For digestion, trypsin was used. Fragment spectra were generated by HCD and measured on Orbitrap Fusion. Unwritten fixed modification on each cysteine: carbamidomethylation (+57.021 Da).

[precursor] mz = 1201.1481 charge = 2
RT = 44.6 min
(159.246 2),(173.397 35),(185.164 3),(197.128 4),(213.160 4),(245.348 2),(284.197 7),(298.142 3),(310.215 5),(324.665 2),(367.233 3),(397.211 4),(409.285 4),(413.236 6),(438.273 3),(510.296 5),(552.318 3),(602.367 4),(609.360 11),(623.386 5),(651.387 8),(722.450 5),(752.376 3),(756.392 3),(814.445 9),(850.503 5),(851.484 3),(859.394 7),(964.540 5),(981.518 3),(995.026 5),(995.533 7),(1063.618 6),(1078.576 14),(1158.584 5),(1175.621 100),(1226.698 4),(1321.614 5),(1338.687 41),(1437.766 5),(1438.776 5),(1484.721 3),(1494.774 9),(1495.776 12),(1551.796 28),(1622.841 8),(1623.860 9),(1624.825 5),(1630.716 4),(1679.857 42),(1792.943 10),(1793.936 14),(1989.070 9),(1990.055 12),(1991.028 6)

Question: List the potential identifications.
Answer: VIAEPVIGAGGVYPPPAGYFASLR
Estimated confidence: 0.99

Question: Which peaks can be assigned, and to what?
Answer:
y9 981.518
y10 1078.576
y11 1175.621
y12 1338.687
y13 1437.766
y14 1494.774
y15 1551.796
y16 1622.841
y17 1679.857
y18 1792.943
y20 1989.070
y20^2 995.026
b2 213.160
b3 284.197
b4 413.236
b5 510.296
b6 609.360
b7 722.450
b9 850.503
b11 964.540
b12 1063.618
y11-NH3 1158.584
a2 185.164
internal PV 197.128
internal AEP 298.142
internal PVI 310.215
internal PVIG 367.233
internal AEPV 397.211
internal PVIGA 438.273
y20^2 iso1 995.533
y13 iso1 1438.776
y14 iso1 1495.776
y18 iso1 1793.936